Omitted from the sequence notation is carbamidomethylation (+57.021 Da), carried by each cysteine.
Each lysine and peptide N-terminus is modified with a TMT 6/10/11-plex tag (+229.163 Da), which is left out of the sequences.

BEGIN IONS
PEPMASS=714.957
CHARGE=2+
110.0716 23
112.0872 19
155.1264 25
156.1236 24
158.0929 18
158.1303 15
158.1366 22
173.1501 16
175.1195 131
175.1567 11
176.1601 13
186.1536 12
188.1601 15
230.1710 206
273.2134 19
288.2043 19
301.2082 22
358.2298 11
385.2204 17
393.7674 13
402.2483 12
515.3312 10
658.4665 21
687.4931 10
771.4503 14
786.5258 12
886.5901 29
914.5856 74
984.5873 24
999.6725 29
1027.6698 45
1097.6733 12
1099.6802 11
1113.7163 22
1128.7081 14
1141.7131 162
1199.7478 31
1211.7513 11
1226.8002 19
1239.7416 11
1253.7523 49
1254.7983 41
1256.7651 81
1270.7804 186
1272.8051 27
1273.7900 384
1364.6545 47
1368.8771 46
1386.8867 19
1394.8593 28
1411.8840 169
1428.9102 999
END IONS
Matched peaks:
- 175.1195: y1 +R
- 288.2043: y2 +L
- 402.2483: y3 +N
- 515.3312: y4 +L
- 771.4503: y6 +QQ
- 1128.7081: y7 +K
- 301.2082: b1 +A
- 658.4665: b2 +K
- 786.5258: b3 +Q
- 914.5856: b4 +Q
- 1027.6698: b5 +L
- 1141.7131: b6 +N
- 1254.7983: b7 +L
- 158.0929: y1-NH3
- 385.2204: y3-NH3
- 273.2134: a1
- 886.5901: a4
- 999.6725: a5
- 1113.7163: a6
- 1226.8002: a7
- 1428.9102: parent
- 112.0872: R-NH3 immonium
- 230.1710: whole tag
Likeliest peptide: AKQQLNLR
Confidence: high
Also possible: none close
Modified residues: only the fixed ones; Elemental formula: C57[13C]8H115N17[15N]2O16; Calculated monoisotopic mass: 1427.8978 Da; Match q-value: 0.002; Protein match: Formin-binding protein 1-like (FNBP1L, Q5T0N5); Taxon: Homo sapiens; Measured neutral mass: 1427.899 Da; Order not fixed by the main ion series: none

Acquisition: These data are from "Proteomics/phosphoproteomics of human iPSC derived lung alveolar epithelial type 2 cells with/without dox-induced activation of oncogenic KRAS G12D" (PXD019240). Sample: Homo sapiens. Sample conditions: strain: iPSC line with NKX2-1 GFP and SFTPC tdTomato reporters; material: iPSC-derived alveolar epithelial type 2 cells; genotype: doxycycline-inducible KRAS G12D in AAVS1; extract: whole proteome; tmt mix: doxycycline vs vehicle. Protease used: trypsin. Spectra from Q Exactive HF-X. Fragment peaks have been charge-reduced to 1+ wherever their charge could be determined.